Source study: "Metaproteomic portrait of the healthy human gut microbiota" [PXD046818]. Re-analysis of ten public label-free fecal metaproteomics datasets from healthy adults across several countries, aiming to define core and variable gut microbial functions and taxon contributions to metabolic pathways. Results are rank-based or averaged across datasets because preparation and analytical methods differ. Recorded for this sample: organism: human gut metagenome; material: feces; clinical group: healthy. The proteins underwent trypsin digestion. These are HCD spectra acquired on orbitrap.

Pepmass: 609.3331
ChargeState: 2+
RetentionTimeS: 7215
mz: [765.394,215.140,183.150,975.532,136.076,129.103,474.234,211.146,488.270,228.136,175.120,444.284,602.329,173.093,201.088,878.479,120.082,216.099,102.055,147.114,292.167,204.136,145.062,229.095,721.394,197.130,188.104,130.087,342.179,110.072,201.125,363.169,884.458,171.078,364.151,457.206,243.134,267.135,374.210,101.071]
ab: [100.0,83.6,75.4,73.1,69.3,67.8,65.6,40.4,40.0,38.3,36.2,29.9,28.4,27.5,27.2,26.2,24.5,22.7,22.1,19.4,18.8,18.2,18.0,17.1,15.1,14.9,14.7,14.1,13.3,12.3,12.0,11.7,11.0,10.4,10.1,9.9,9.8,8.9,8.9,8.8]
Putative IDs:
#1 EIPIYKPSDR: near certain
Precursor mass error: +5.3 ppm
Intensity explained: 60%
Backbone bonds with an ion: 6 of 9
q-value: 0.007
Order not shown by the fragments: E1-I2, P7-D9
Ions assigned: 765.394 (y6) | 215.140 (a2) | 183.150 (internal IP-28) | 975.532 (y8) | 136.076 (Imm-Y) | 474.234 (y4) | 211.146 (internal IP) | 488.270 (y8^2) | 175.120 (y1) | 602.329 (y5) | 878.479 (y7) | 102.055 (a1) | 292.167 (internal YK) | 457.206 (y4-17) | 243.134 (b2) | 374.210 (internal PIY)